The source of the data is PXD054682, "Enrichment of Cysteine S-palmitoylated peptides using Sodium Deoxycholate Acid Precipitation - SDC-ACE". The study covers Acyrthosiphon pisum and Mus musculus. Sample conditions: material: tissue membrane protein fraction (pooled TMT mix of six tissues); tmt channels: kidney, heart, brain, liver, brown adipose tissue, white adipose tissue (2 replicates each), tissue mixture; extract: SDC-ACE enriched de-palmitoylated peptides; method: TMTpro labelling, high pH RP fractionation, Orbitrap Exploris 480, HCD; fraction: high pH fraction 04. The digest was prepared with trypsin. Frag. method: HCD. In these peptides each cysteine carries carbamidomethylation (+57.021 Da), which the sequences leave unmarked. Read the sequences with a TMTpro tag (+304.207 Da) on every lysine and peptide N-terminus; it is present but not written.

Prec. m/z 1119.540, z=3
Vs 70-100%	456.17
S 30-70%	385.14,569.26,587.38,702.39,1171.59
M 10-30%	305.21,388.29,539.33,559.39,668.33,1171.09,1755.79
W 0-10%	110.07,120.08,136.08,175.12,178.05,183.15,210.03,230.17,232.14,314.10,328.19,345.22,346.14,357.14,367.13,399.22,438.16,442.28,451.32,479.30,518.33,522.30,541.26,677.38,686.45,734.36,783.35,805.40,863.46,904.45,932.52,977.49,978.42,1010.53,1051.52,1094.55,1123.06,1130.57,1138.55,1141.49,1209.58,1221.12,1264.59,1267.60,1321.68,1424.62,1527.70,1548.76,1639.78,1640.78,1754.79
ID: DSGLWFPVDPGADASLCGMAATGASGTN(+0.98)AVR
Confidence in the match: 0.45
Lower-ranked matches: DSGLWFPVDPGADASLCGMAATGASGTNAVR with an M+1 precursor (0.15)
The extra dalton could be deamidation or an isotope peak.
Measured neutral mass: 3355.598 Da
What each peak is (first sequence): 175.12 = y(1) | 345.22 = y(3) | 1264.59 = y(14) | 1424.62 = y(15) | 677.38 = b(4) | 863.46 = b(5) | 1010.53 = b(6) | 1321.68 = b(9) | 120.08 = imm. F | 305.21 = tag ion